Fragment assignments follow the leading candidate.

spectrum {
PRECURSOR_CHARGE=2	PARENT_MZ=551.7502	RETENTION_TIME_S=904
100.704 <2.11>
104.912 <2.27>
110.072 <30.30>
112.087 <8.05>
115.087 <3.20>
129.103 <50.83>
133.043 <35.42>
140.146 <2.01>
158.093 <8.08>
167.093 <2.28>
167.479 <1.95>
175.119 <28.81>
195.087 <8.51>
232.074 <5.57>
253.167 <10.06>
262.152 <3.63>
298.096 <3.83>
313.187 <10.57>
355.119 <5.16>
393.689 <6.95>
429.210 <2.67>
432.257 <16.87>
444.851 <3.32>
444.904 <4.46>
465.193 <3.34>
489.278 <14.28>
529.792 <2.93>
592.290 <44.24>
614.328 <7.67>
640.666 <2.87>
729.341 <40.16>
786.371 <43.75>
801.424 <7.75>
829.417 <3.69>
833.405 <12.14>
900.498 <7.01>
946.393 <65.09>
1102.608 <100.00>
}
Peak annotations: y1 = 175.119; y2 = 262.152; y4 = 432.257; y5 = 592.290; y6 = 729.341; y7 = 786.371; y7++ = 393.689; y8 = 946.393; y1-NH3 = 158.093; y8-NH3++ = 465.193; a2 = 129.103; int GH-CO = 167.093; int GH = 195.087; int C(+57.02)A = 232.074; int HC(+57.02) = 298.096; int C(+57.02)GH = 355.119; immonium H = 110.072; immonium R-NH3 = 112.087; immonium C(cam) = 133.043
Top hit: GVC(+57.02)GHC(+57.02)AVSR 99%
Precursor error: +4.6 ppm | Intensity explained: 67% | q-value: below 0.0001 | Protein: GAF domain-containing protein (HMPREF9195_01033, A0AA87TF97) | Protein positions: 68-77 | Neutral mass: 1101.486 Da

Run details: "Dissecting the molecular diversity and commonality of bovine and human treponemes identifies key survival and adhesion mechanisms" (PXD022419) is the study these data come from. Recorded for this sample: material: cell pellet. Proteins were subjected to digestion with trypsin. Instrument used: Q Exactive.